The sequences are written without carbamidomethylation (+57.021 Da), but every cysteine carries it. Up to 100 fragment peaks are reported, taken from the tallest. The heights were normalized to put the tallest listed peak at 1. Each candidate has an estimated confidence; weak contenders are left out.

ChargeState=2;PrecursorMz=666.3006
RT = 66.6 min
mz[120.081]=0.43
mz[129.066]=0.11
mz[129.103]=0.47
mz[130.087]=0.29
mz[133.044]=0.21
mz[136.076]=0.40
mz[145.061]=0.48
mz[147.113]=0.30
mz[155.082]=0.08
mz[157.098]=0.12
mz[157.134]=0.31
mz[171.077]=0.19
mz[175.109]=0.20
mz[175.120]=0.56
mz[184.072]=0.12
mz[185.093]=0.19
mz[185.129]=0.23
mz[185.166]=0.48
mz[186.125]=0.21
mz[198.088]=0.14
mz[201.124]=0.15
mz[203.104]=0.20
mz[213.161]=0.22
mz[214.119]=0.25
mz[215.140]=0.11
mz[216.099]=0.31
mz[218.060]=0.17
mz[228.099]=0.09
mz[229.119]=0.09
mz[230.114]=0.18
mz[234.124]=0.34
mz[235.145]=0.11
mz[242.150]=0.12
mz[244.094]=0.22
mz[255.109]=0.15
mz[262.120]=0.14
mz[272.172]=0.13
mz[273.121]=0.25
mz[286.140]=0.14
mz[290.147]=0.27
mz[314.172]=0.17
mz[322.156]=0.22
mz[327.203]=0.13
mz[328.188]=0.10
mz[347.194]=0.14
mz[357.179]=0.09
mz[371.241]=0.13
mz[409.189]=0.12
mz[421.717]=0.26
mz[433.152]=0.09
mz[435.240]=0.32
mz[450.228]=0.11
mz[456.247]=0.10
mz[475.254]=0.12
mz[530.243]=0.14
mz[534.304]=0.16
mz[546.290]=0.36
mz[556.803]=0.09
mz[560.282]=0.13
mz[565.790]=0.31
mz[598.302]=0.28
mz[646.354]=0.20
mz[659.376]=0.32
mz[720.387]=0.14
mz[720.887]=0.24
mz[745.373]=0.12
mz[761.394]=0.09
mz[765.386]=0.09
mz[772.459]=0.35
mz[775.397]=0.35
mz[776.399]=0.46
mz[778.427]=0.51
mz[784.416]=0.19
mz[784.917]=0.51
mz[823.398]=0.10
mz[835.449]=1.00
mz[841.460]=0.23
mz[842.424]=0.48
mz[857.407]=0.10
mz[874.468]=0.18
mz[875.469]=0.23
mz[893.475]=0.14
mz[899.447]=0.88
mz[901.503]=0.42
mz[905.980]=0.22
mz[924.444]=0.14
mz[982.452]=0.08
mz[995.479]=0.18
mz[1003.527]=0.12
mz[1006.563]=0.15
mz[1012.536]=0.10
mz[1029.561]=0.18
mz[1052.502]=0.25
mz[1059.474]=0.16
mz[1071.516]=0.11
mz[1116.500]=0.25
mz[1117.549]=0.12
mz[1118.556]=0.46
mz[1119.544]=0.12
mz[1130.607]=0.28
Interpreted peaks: y1 +R at 175.120; y2 +M[Oxidation] at 322.156; y3 +L at 435.240; y4 +Y at 598.302; y5 +F at 745.373; y6 +P at 842.424; y6(2+) at 421.717; y7 +G at 899.447; y7(2+) at 450.228; y8 +C at 1059.474; y8(2+) at 530.243; y9 +G at 1116.500; b2 +SG at 145.061; b3 +A at 216.099; b4 +G at 273.121; b5 +C at 433.152; y3-64 at 371.241; y4-64 at 534.304; y6-64 at 778.427; y7-64 at 835.449; y8-64 at 995.479; y9-64 at 1052.502; b3-18 at 198.088; b4-18 at 255.109; immonium F at 120.081; immonium C(cam) at 133.044; immonium Y at 136.076
Likeliest peptide: SGAGCGPFYLM[Oxidation]R [firm, 99%]
Mods: oxidation on M11
Bonds covered: 10 of 11
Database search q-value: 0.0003
Source protein: Mediator of RNA polymerase II transcription subunit 19 (MED19, A0JLT2)
Taxon: Homo sapiens

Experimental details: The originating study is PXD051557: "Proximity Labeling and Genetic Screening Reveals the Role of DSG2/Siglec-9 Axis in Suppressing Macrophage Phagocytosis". The material is from Homo sapiens. The sample: strain: A375 melanoma cell line; material: cells; extract: streptavidin enrichment of biotinylated proteins. Protease: trypsin. Spectra were acquired by HCD fragmentation; the instrument was Q Exactive.